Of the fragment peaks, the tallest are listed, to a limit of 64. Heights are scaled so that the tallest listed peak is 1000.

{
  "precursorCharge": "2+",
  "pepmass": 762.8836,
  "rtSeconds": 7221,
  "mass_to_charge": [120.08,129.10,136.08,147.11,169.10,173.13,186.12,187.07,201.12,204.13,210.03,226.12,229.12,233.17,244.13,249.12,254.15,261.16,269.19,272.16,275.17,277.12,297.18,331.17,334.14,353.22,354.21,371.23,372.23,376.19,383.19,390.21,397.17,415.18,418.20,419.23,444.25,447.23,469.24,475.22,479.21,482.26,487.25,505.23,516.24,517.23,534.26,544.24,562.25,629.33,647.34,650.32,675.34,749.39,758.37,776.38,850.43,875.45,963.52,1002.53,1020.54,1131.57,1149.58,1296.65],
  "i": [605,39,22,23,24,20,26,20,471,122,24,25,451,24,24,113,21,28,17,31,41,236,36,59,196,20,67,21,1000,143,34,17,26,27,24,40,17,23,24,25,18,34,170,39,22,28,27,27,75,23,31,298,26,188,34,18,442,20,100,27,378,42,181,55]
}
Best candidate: DLFEGLTVYDPAGK
Reliability: 0.99
Modifications: none
Mass error: +1.2 ppm
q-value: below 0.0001
Order not shown by the fragments: D1-L2
Marked peaks: 147.11 (y1), 204.13 (y2), 275.17 (y3), 372.23 (y4), 487.25 (y5), 650.32 (y6), 749.39 (y7), 850.43 (y8), 963.52 (y9), 482.26 (y9^2), 1020.54 (y10), 1149.58 (y11), 1296.65 (y12), 229.12 (b2), 376.19 (b3), 505.23 (b4), 562.25 (b5), 675.34 (b6), 776.38 (b7), 875.45 (b8), 129.10 (y1-H2O), 186.12 (y2-H2O), 354.21 (y4-H2O), 469.24 (y5-H2O), 1002.53 (y10-H2O), 1131.57 (y11-H2O), 544.24 (b5-H2O), 758.37 (b7-H2O), 201.12 (a2), 534.26 (a5), 647.34 (a6), 169.10 (int PA), 187.07 (int EG), 226.12 (int PAG), 233.17 (int LF-CO), 249.12 (int FE-CO), 254.15 (int GLT-H2O), 261.16 (int LF), 272.16 (int GLT), 277.12 (int FE), 334.14 (int FEG), 371.23 (int GLTV), 390.21 (int LFE), 475.22 (int VYDP), 479.21 (int TVYD), 120.08 (imm F), 136.08 (imm Y)

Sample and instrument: The digesting enzyme was trypsin. The spectra were recorded on Q Exactive.